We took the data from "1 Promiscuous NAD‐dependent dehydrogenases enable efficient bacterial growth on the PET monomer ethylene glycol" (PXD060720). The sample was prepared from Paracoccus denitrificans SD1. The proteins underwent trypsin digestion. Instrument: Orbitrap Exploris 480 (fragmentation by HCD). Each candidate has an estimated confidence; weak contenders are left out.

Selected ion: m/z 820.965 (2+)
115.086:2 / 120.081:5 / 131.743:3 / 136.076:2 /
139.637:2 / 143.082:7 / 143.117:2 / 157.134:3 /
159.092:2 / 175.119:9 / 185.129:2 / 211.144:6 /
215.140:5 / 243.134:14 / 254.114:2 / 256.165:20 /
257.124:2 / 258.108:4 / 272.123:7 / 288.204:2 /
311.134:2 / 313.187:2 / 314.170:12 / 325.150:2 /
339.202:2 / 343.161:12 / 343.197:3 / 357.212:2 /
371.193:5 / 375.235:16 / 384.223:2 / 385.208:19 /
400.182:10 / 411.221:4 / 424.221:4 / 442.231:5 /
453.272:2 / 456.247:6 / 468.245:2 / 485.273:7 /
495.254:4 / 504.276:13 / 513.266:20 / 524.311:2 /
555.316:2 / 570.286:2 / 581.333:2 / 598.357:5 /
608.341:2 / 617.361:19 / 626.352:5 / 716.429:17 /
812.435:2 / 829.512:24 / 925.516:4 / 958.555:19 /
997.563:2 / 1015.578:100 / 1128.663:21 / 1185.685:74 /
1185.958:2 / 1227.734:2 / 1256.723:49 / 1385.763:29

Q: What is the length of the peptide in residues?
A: It has 16 residues.

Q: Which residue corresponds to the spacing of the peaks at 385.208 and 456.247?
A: Here the gap is 71.039, a match for alanine (A) with its residue mass of 71.037.

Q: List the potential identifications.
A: AAIEAGLGELVLESLR
Match probability: 0.99

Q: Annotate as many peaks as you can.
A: 175.119 = y(1), 288.204 = y(2), 375.235 = y(3), 504.276 = y(4), 617.361 = y(5), 716.429 = y(6), 829.512 = y(7), 958.555 = y(8), 1015.578 = y(9), 1128.663 = y(10), 1185.685 = y(11), 1256.723 = y(12), 1385.763 = y(13), 143.082 = b(2), 256.165 = b(3), 385.208 = b(4), 456.247 = b(5), 513.266 = b(6), 626.352 = b(7), 997.563 = y(9)-H2O, 495.254 = b(6)-H2O, 608.341 = b(7)-H2O, 115.086 = a(2), 357.212 = a(4), 485.273 = a(6), 598.357 = a(7), 157.134 = int AI-CO, 185.129 = int AI, 215.140 = int IE-CO, 243.134 = int IE, 258.108 = int EAG, 314.170 = int AIE, 371.193 = int IEAG

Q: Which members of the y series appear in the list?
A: y1, y2, y3, y4, y5, y6, y7, y8, y9, y10, y11, y12 and y13.

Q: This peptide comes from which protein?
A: Orn/DAP/Arg decarboxylase 2 (Pden_1290, A1B1K1), residues 106 to 121.